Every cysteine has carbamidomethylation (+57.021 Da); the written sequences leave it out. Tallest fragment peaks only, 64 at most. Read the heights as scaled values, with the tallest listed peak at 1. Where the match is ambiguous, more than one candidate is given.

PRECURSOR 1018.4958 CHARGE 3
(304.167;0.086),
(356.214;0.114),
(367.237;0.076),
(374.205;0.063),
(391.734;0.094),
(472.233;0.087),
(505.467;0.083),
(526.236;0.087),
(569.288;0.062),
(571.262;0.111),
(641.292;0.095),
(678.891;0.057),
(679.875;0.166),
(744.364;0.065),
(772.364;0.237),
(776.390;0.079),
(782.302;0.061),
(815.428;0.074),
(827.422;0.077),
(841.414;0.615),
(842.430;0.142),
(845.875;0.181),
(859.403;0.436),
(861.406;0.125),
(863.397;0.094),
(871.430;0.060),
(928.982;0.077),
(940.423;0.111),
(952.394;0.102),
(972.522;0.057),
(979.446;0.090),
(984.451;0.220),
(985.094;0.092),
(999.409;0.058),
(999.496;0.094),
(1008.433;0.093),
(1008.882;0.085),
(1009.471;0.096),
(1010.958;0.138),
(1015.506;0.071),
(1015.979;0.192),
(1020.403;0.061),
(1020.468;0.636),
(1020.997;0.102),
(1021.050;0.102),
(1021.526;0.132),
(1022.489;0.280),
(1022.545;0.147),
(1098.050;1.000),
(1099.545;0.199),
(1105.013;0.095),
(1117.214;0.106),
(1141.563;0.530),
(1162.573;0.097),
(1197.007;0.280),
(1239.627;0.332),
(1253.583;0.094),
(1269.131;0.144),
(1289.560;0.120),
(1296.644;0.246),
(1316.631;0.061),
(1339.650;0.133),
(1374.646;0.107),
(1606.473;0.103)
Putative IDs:
  GMVSSGGPVSPGPVYPGGRPGAGGLM(ox)PGMPGTR (0.35)
  GMVSSGGPVSPGPVYPGGRPGAGGLMPGM(ox)PGTR (0.25)
The peaks do not settle the modification site.
Peak assignments, assuming the first: 841.414: y18++, 1020.997: y21++, 1098.050: y23++, 1141.563: y24++, 1239.627: y26++, 1296.644: y28++, 999.496: y32+++, 772.364: b9, 859.403: b10, 1374.646: y30-H2O++

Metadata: Origin (species): Arabidopsis thaliana. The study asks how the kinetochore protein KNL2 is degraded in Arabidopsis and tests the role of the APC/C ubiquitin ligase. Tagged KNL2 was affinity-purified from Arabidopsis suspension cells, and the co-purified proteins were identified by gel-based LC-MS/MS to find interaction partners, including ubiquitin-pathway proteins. The sample: extract: IgG bead affinity purification, in-gel tryptic digest. Digested with trypsin. The spectra were recorded on maXis.